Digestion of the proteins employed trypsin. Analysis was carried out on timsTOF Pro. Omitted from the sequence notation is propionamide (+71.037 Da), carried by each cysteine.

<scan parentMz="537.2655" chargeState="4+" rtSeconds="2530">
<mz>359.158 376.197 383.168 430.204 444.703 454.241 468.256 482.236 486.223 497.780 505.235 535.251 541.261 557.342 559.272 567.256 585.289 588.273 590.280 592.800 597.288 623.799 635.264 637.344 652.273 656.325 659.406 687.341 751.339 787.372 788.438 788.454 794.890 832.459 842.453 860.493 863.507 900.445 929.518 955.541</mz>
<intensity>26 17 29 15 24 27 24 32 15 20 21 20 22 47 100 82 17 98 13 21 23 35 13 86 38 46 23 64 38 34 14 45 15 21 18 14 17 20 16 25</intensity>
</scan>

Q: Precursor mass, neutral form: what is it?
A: 2145.033 Da, obtained as 4 × (m/z − 1.00728).

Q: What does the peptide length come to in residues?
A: It has 20 residues.

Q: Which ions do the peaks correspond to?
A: {"int(DKD)": 359.16, "y4": 376.20, "int(SGTH)": 383.17, "y8²⁺": 444.70, "y9-H2O²⁺": 486.22, "y5": 505.24, "y11-CH4SO²⁺": 535.25, "b5-H2O": 541.26, "b5": 559.27, "y11²⁺": 567.26, "y6-CH4SO": 588.27, "y12²⁺": 623.80, "y6": 652.27, "b6": 656.33, "y7-CH4SO": 687.34, "y7": 751.34, "b7": 787.37, "b8": 900.45}

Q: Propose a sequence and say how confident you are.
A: SLDKDPMLLSGTHVM(+15.99)EGSGR
Confidence: 99%

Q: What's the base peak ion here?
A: The peak at m/z 559.272 belongs to b5, i.e. the first 5 residues (SLDKD), charge 1+.

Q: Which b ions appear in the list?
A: b5, b6, b7 and b8.

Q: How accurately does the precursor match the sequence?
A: Since the calculated m/z is 537.2621, the error works out to +6.3 ppm.